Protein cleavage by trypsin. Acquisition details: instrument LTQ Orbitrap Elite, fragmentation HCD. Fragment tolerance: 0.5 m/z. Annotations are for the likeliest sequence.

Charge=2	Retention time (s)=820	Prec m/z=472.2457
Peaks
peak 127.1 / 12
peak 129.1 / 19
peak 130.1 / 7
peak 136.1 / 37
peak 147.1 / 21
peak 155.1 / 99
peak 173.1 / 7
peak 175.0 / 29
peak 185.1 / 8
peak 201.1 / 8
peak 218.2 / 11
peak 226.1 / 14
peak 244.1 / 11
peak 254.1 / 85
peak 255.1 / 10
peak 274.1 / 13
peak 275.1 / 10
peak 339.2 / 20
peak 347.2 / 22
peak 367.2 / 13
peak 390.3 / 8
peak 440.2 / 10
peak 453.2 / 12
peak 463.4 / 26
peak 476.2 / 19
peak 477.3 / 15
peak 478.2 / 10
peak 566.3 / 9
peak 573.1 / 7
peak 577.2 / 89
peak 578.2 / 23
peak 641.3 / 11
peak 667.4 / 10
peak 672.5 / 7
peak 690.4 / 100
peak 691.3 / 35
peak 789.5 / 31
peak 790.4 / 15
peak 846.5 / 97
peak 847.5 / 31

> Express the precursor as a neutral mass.
Using (m/z − 1.00728) × 2, the mass is 942.477 Da.

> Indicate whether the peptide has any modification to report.
No modification to report.

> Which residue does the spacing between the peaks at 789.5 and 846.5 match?
A difference of 57.0 is observed; it matches glycine (G), residue mass 57.0.

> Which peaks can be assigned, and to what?
127.1,a2
155.1,b2
175.0,y1
226.1,a3
254.1,b3
339.2,a4
347.2,y3
367.2,b4
463.4,precursor-H2O++
476.2,y4
577.2,y5
578.2,y5 iso1
672.5,y6-H2O
690.4,y6
691.3,y6 iso1
789.5,y7
790.4,y7 iso1
846.5,y8
847.5,y8 iso1

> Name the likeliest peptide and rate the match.
PGVLTEGDR
Estimated probability: 99%
Competing matches: none

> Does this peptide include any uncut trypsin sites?
No site was missed.

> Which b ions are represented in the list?
b2, b3 and b4.